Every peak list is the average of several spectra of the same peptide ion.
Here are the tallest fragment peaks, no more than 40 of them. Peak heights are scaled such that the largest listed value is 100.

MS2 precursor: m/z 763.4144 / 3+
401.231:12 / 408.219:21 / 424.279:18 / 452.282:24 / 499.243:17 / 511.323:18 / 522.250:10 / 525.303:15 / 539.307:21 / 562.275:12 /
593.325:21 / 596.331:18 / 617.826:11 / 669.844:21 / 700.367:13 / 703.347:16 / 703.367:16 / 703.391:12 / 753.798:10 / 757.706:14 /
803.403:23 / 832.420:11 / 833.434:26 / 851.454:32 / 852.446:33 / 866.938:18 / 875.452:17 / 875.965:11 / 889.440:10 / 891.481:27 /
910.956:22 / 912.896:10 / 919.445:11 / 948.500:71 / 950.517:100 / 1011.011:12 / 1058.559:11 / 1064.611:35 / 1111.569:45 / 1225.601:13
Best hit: GPIALSPSAGVLNYGQGLFEGLK
Certainty: 0.90
Next best: nothing close
Molecular formula: C105H166N26O31 | Calculated monoisotopic mass: 2287.2212 Da | Share of listed intensity explained: 65% | Cleavages seen: 10 of 22 | Residues whose order the peaks leave open: G1-I3, A4-L5, P7-G10, Q16-L18, F19-K23
Fragment matches:
y5 593.325
y8 891.481
y9 948.500
y10 1111.569
y11 1225.601
y12^2+ 669.844
y17^2+ 875.452
y20^2+ 1011.011
b5 452.282
b6 539.307
b10 851.454
b11 950.517
y17-NH3^2+ 866.938
y21-H2O^2+ 1058.559
b10-H2O 833.434
a5 424.279
a6 511.323
PSAGVL internal 525.303
b10 isotope 852.446
y17^2+ isotope 875.965

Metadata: Source species: Zea mays. Fragmentation used: CID.